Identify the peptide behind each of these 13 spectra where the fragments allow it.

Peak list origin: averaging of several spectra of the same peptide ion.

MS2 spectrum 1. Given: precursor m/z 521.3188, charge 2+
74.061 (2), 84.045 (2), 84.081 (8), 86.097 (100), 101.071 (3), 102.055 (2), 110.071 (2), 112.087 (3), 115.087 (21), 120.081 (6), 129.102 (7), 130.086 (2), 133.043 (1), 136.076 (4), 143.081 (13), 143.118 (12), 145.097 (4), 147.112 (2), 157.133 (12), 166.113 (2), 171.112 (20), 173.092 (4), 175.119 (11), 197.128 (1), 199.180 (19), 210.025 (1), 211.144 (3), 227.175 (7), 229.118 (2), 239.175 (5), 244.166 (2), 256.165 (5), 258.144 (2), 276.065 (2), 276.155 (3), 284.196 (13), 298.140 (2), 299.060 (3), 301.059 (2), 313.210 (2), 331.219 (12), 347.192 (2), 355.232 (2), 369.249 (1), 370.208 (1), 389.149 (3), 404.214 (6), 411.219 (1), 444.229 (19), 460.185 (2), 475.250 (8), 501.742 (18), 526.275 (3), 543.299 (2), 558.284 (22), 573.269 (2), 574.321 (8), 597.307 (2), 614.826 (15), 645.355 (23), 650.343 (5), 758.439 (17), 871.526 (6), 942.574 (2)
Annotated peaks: 84.045 [imm(E-H2O)]; 84.081 [imm(K-NH3)]; 86.097 [imm(L/I)]; 102.055 [imm(E)]; 129.102 [y1-H2O]; 130.086 [y1-NH3]; 143.118 [a2]; 147.112 [y1]; 171.112 [b2]; 199.180 [internal-IL-CO]; 227.175 [internal-IL]; 258.144 [y2-H2O]; 276.155 [y2]; 284.196 [b3]; 347.192 [y3]; 355.232 [internal-LAVA]; 369.249 [internal-AILA]; 404.214 [y4]; 475.250 [y5]; 574.321 [y6]; 645.355 [y7]; 758.439 [y8]; 871.526 [y9]
Sequence: VAILAVAGAEK
Estimated probability: 99%
Theoretical neutral mass: 1040.6230 Da | Residues the ladder does not order: V1-A2

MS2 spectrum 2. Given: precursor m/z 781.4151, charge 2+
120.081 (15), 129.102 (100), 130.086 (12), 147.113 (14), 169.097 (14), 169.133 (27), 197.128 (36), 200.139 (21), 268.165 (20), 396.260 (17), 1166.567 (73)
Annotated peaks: 120.081 [imm(F)]; 129.102 [y1-H2O]; 130.086 [y1-NH3]; 147.113 [y1]; 169.097 [internal-PA]; 169.133 [a2]; 197.128 [b2]; 200.139 [internal-AK]; 268.165 [b3]; 396.260 [b4]; 1166.567 [y10]
Sequence: VPAKPVNC(cam)MGLTFK
Estimated probability: 90%
Theoretical neutral mass: 1560.8156 Da | Residues the ladder does not order: V1-P2, P5-F13

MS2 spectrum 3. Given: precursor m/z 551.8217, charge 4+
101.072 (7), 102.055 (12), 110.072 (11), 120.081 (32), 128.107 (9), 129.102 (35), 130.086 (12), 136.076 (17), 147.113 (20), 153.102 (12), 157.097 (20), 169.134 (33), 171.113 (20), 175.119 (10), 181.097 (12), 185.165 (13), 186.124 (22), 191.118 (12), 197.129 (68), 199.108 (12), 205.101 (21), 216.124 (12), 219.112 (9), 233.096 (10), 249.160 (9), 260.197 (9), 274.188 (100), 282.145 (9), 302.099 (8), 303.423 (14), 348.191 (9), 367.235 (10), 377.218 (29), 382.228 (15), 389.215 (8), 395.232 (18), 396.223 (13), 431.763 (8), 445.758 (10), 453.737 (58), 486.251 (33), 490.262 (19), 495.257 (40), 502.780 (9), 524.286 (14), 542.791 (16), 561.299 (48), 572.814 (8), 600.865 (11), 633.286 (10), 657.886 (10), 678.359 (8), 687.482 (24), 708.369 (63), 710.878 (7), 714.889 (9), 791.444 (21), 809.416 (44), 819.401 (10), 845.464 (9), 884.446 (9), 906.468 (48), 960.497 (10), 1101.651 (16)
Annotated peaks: 102.055 [imm(E)]; 110.072 [imm(H)]; 129.102 [y1-H2O]; 130.086 [y1-NH3]; 147.113 [y1]; 260.197 [y2]; 396.223 [b7++]; 445.758 [b8++]; 502.780 [b9++]; 600.865 [y11++]; 657.886 [y12++]; 678.359 [b6]; 687.482 [y6]; 791.444 [b7]; 1101.651 [y10]
Sequence: VKHPSEIVNVGDEITVKVLK
Estimated probability: 90%
Theoretical neutral mass: 2203.2576 Da | Residues the ladder does not order: V1-E6, G11-I14, T15-V18

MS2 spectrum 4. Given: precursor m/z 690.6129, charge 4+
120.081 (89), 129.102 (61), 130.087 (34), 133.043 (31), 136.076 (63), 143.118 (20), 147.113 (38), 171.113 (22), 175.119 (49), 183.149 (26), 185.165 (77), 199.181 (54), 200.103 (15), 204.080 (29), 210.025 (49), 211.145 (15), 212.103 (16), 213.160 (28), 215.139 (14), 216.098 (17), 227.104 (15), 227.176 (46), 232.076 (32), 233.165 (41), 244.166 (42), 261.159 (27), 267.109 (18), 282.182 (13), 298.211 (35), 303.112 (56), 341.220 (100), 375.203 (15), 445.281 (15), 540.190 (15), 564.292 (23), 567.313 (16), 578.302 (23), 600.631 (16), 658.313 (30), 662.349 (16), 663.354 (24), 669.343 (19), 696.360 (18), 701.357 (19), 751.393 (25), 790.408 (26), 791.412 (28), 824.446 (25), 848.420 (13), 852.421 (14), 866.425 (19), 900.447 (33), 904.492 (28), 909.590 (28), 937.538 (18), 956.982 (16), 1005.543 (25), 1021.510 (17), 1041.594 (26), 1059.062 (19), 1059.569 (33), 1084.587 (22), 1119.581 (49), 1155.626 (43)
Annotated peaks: 120.081 [imm(F)]; 129.102 [y1-H2O]; 130.087 [y1-NH3]; 133.043 [imm(C(cam))]; 147.113 [y1]; 185.165 [a2]; 213.160 [b2]; 751.393 [y7]; 848.420 [y8-H2O]; 866.425 [y8]; 1059.062 [y19++]; 1059.569 [y19++ M+1]
Sequence: VLC(cam)AAQPLSIQVHPNKHN(deam)SEIGFAK
Estimated probability: 55%
Alternative assignments: VLC(cam)AAQPLSIQVHPN(deam)KHNSEIGFAK (5%)
The doubt is over which residue is modified.

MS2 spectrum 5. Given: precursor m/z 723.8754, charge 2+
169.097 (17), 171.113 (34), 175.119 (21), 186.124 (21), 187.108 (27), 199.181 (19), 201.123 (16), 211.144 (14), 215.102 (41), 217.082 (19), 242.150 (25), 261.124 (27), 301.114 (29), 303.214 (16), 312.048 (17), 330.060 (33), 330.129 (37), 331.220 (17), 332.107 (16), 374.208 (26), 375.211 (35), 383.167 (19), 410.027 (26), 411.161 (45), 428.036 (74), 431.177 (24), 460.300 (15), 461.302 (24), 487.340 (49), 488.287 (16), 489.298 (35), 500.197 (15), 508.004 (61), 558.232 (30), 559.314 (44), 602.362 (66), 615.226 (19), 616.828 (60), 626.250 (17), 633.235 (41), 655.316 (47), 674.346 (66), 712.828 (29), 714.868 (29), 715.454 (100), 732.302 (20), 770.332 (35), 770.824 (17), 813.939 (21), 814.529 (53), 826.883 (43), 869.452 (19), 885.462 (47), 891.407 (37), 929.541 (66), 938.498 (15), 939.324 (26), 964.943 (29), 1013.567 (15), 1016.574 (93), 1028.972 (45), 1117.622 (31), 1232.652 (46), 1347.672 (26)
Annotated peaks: 187.108 [a2]; 215.102 [b2]; 217.082 [internal-DT]; 303.214 [y2]; 330.129 [b3]; 332.107 [internal-DDT]; 431.177 [b4]; 487.340 [y4]; 500.197 [b5-H2O]; 559.314 [y10++]; 602.362 [y5]; 615.226 [b6-H2O]; 616.828 [y11++]; 633.235 [b6]; 674.346 [y12++]; 714.868 [parent-H2O++]; 732.302 [b7]; 929.541 [y8]; 1016.574 [y9]; 1117.622 [y10]; 1232.652 [y11]; 1347.672 [y12]
Sequence: VDDTSDVIDALRK
Estimated probability: 99%
Theoretical neutral mass: 1445.7362 Da | Residues the ladder does not order: A10-L11, R12-K13

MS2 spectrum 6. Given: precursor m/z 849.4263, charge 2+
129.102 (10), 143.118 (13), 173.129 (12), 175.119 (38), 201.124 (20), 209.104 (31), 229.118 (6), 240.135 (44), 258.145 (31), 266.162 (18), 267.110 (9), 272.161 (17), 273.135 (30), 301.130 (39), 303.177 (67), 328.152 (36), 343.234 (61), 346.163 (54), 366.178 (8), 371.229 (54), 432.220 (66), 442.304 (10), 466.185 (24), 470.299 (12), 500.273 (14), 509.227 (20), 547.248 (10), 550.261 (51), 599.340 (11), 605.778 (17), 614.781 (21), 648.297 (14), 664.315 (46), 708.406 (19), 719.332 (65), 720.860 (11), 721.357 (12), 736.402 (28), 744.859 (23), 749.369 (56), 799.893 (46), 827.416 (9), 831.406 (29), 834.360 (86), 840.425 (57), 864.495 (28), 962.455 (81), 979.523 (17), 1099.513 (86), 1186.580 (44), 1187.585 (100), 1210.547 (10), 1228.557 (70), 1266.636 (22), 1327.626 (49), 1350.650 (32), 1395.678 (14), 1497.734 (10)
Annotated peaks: 173.129 [a2]; 175.119 [y1]; 201.124 [b2]; 229.118 [internal-VE]; 240.135 [b3-H2O]; 258.145 [b3]; 266.162 [internal-HK]; 267.110 [internal-EH]; 272.161 [internal-TGI]; 303.177 [y2]; 343.234 [a4]; 366.178 [internal-VEH]; 371.229 [b4]; 432.220 [y3]; 442.304 [a5]; 470.299 [b5]; 547.248 [y4]; 550.261 [y9++]; 599.340 [b6]; 605.778 [y10-H2O++]; 614.781 [y10++]; 648.297 [y5]; 664.315 [y11++]; 708.406 [a7]; 719.332 [y6]; 720.860 [y12++]; 721.357 [y12++ M+1]; 736.402 [b7]; 749.369 [y13++]; 799.893 [y14++]; 834.360 [y7]; 840.425 [parent-H2O++]; 864.495 [b8]; 962.455 [y8]; 979.523 [b9]; 1099.513 [y9]; 1210.547 [y10-H2O]; 1228.557 [y10]; 1266.636 [b12]; 1327.626 [y11]; 1395.678 [b13]; 1497.734 [y13]
Sequence: VTGIVEHKDATDEQR
Estimated probability: 99%
Theoretical neutral mass: 1696.8380 Da | Residues the ladder does not order: none

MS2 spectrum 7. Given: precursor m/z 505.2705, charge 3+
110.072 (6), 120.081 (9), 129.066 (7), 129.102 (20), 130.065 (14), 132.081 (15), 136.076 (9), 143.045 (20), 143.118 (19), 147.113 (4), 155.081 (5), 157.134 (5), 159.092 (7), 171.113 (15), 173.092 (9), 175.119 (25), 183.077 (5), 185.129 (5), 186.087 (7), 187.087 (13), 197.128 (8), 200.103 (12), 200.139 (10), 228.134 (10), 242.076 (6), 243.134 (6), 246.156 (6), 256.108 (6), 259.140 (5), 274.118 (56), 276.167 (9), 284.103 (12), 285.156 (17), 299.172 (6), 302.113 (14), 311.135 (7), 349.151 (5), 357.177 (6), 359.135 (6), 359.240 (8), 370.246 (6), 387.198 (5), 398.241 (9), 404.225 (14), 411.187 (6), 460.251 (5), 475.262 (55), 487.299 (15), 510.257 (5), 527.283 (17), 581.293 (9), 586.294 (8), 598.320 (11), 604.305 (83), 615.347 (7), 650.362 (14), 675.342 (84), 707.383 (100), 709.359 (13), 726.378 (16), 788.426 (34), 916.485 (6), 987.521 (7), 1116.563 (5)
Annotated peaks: 143.118 [a2]; 157.134 [internal-LA-CO]; 171.113 [b2]; 175.119 [y1]; 185.129 [internal-LA]; 186.087 [internal-AN]; 200.103 [internal-AQ]; 200.139 [internal-NL-CO]; 228.134 [internal-NL]; 243.134 [internal-LE]; 259.140 [y2-NH3]; 276.167 [y2]; 285.156 [b3]; 299.172 [internal-ANL]; 357.177 [internal-NLE]; 370.246 [a4]; 387.198 [y3-NH3]; 398.241 [b4]; 404.225 [y3]; 475.262 [y4]; 510.257 [b5-NH3]; 527.283 [b5]; 581.293 [b6-NH3]; 586.294 [y5-H2O]; 598.320 [b6]; 604.305 [y5]; 675.342 [y6]; 726.378 [b7]; 788.426 [y7]; 916.485 [y8]; 987.521 [y9]; 1116.563 [y10]
Sequence: VANLEAQLAEAQTR
Estimated probability: 99%
Theoretical neutral mass: 1512.7896 Da | Residues the ladder does not order: V1-A2

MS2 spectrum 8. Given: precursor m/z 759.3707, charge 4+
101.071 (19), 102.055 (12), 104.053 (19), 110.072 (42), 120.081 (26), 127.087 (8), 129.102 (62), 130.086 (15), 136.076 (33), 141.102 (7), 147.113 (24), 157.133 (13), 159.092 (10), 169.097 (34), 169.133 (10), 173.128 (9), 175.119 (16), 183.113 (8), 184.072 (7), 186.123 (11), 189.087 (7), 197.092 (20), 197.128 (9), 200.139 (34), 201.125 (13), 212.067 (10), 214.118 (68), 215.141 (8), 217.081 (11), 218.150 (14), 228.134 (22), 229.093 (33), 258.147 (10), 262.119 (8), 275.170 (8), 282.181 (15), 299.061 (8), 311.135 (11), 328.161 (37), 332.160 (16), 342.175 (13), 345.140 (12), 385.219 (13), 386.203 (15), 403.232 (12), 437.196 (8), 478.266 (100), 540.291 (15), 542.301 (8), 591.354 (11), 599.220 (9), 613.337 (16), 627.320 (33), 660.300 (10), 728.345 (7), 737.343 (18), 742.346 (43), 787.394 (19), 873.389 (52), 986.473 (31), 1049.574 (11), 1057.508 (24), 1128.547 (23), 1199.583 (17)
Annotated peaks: 101.071 [imm(Q)]; 102.055 [imm(E)]; 104.053 [imm(M)]; 110.072 [imm(H)]; 129.102 [y1-H2O]; 130.086 [y1-NH3]; 136.076 [imm(Y)]; 147.113 [y1]; 173.128 [internal-LS-CO]; 183.113 [internal-LS-H2O]; 186.123 [a2]; 189.087 [internal-SE-CO]; 197.092 [b2-NH3]; 200.139 [internal-NL-CO]; 201.125 [internal-LS]; 214.118 [b2]; 217.081 [internal-SE]; 228.134 [internal-NL]; 229.093 [internal-NN]; 258.147 [y2-NH3]; 275.170 [y2]; 311.135 [b3-NH3]; 328.161 [b3]; 342.175 [internal-NNL]; 345.140 [internal-SEQ]; 385.219 [y3-H2O]; 386.203 [y3-NH3]; 403.232 [y3]; 437.196 [y7++]; 540.291 [y4]; 627.320 [y5]; 660.300 [b11-NH3++]; 742.346 [y6]; 873.389 [y7]; 986.473 [y8]; 1057.508 [y9]; 1128.547 [y10]; 1199.583 [y11]
Sequence: VNNLSEQYKEMKEELAAALMDSHQQK
Estimated probability: 99%
Theoretical neutral mass: 3033.4536 Da | Residues the ladder does not order: V1-N2, L4-L15

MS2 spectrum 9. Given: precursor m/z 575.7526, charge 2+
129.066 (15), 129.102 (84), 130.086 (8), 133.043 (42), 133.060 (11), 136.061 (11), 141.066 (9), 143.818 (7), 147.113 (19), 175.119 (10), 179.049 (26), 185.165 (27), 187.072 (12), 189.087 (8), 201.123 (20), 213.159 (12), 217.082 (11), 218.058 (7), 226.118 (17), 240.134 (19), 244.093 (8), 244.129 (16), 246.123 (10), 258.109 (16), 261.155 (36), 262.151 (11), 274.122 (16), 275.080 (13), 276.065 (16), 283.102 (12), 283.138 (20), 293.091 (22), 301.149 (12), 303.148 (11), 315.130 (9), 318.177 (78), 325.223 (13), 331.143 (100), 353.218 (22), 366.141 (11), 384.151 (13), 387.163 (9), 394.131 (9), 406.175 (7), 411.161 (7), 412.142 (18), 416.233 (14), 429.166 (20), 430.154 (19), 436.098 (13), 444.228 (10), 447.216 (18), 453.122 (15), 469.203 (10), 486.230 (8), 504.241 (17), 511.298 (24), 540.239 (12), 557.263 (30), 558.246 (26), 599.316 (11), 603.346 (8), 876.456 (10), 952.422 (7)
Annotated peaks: 133.043 [imm(C(cam))]; 179.049 [y1]; 185.165 [a2]; 213.159 [b2]; 275.080 [y2-H2O]; 276.065 [y2-NH3]; 293.091 [y2]; 436.098 [y3-NH3]; 453.122 [y3]; 599.316 [b6]
Sequence: VINSGQVC(cam)NC(cam)
Estimated probability: 90%
Theoretical neutral mass: 1149.4907 Da | Residues the ladder does not order: V1-I2, N3-Q6

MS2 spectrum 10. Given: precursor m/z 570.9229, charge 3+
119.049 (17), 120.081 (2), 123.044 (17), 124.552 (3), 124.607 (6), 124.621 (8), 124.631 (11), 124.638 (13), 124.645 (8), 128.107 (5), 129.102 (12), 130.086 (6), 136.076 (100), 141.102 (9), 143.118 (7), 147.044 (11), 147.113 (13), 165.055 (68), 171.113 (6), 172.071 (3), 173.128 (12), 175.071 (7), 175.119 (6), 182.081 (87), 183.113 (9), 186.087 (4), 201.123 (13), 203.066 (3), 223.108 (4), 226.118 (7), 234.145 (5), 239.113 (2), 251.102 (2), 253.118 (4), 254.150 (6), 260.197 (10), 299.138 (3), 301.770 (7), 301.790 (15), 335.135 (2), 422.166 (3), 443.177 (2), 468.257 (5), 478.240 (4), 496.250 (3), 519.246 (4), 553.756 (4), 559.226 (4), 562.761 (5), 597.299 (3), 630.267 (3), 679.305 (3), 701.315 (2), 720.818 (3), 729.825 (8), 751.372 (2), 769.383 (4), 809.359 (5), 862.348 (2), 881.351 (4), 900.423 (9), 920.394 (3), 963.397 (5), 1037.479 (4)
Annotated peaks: 136.076 [imm(Y)]; 172.071 [internal-NG]; 173.128 [a2]; 182.081 [y1]; 183.113 [b2-H2O]; 201.123 [b2]; 223.108 [internal-SY-CO]; 239.113 [internal-HT]; 251.102 [internal-SY]; 253.118 [y2]; 254.150 [b3-H2O]; 335.135 [internal-YNG]; 422.166 [internal-SYNG]; 468.257 [a5]; 478.240 [b5-H2O]; 496.250 [b5]; 519.246 [b10++]; 553.756 [b11-H2O++]; 562.761 [b11++]; 597.299 [b6]; 701.315 [b13++]; 720.818 [b14-H2O++]; 729.825 [b14++]; 751.372 [b8-H2O]; 769.383 [b8]; 900.423 [b9]; 1037.479 [b10]
Sequence: VTASHTTAMHSYNGAY
Estimated probability: 99%
Theoretical neutral mass: 1709.7468 Da | Residues the ladder does not order: V1-T2, A3-H5, T7-A8, Y12-N13

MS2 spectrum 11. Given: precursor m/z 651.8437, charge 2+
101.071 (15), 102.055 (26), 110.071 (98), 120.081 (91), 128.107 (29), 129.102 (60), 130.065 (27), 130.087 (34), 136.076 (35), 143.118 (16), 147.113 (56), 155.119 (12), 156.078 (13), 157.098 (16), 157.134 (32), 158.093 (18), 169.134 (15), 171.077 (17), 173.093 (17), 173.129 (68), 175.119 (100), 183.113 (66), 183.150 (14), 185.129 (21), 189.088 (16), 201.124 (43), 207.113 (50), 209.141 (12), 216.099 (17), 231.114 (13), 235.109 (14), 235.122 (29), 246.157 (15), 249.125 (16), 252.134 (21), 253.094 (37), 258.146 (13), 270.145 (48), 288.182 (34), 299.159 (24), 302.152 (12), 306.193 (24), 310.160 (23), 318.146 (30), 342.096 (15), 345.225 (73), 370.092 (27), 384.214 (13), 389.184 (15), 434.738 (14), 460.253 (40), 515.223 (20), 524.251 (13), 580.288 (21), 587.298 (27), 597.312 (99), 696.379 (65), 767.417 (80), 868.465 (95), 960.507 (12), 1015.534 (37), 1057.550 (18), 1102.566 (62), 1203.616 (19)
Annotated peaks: 110.071 [imm(H)]; 120.081 [imm(F)]; 158.093 [y1-NH3]; 171.077 [internal-TS-H2O]; 173.093 [internal-TA]; 173.129 [a2]; 175.119 [y1]; 183.113 [b2-H2O]; 189.088 [internal-TS]; 201.124 [b2]; 207.113 [internal-SF-CO]; 231.114 [internal-FT-H2O]; 235.109 [internal-SF]; 246.157 [y2]; 249.125 [internal-FT]; 253.094 [internal-HD]; 270.145 [b3-H2O]; 345.225 [y3]; 384.214 [y7++]; 434.738 [y8++]; 460.253 [y4]; 580.288 [y5-NH3]; 597.312 [y5]; 696.379 [y6]; 767.417 [y7]; 868.465 [y8]; 1015.534 [y9]; 1102.566 [y10]; 1203.616 [y11]
Sequence: VTSFTAVHDVAR
Estimated probability: 99%
Theoretical neutral mass: 1301.6728 Da | Residues the ladder does not order: none

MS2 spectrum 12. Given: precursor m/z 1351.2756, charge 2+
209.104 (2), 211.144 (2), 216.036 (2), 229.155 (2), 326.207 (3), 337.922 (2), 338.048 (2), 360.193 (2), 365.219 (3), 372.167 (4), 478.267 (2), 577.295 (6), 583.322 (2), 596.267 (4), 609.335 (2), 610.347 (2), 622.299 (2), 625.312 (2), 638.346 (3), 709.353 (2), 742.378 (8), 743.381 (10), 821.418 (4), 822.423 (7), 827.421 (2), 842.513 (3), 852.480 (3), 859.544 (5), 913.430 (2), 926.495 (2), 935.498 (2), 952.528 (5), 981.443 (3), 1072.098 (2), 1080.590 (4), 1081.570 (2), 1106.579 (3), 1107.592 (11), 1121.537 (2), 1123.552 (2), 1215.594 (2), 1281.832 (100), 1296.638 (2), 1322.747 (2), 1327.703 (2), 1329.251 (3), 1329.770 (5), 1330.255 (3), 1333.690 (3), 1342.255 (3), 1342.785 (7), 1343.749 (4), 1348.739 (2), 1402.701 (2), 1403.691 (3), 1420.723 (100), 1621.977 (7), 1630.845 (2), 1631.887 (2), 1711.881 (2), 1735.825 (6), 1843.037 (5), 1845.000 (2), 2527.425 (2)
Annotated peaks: 211.144 [internal-PL]; 842.513 [y7-NH3]; 859.544 [y7]; 935.498 [b8-NH3]; 952.528 [b8]; 1080.590 [b9]; 1281.832 [y11]; 1342.255 [parent-H2O++]; 1342.785 [parent-NH3++]; 1402.701 [b12-H2O]; 1403.691 [b12-NH3]; 1420.723 [b12]; 1621.977 [y14]; 1630.845 [b14]; 1843.037 [b16]; 2527.425 [b22]
Sequence: VLGSLYYRQPQDPLLVPLFTLIR
Estimated probability: 90%
Theoretical neutral mass: 2700.5367 Da | Residues the ladder does not order: V1-R8, P10-D12, P13-L14, L15-V16, P17-I22

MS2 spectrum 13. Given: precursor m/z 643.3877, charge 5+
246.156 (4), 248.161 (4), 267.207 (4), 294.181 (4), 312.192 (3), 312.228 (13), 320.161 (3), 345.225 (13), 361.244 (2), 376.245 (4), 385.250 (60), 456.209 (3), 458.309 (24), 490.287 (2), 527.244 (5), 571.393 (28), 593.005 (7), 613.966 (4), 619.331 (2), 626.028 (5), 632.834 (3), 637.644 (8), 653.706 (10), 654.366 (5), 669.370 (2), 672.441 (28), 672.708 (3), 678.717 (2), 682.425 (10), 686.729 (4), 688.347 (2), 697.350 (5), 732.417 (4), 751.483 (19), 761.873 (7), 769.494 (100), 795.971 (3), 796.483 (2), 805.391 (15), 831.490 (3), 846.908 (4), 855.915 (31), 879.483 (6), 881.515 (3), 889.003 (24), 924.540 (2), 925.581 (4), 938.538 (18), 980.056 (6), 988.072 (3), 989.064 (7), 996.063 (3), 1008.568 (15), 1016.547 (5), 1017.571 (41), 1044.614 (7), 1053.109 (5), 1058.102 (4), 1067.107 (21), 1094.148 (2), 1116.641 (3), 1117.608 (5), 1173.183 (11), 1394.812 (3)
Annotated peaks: 246.156 [y2]; 294.181 [internal-PTL-H2O]; 312.192 [internal-PTL]; 312.228 [b3]; 345.225 [y3]; 376.245 [y7-H2O++]; 385.250 [y7++]; 456.209 [internal-PTQE]; 458.309 [y4]; 527.244 [internal-PTQEA]; 571.393 [y5]; 672.441 [y6]; 751.483 [y7-H2O]; 769.494 [y7]; 881.515 [b26+++]; 925.581 [y9]; 1044.614 [b20++]; 1094.148 [b21++]; 1173.183 [b23++]
Sequence: VLVPTQEAIQKLVAARLAADVTGVPTLLVAR
Estimated probability: 90%
Theoretical neutral mass: 3211.9020 Da | Residues the ladder does not order: V1-V3, P4-D20, A30-R31

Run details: Sample organism: Escherichia coli. Method used for fragmentation: HCD.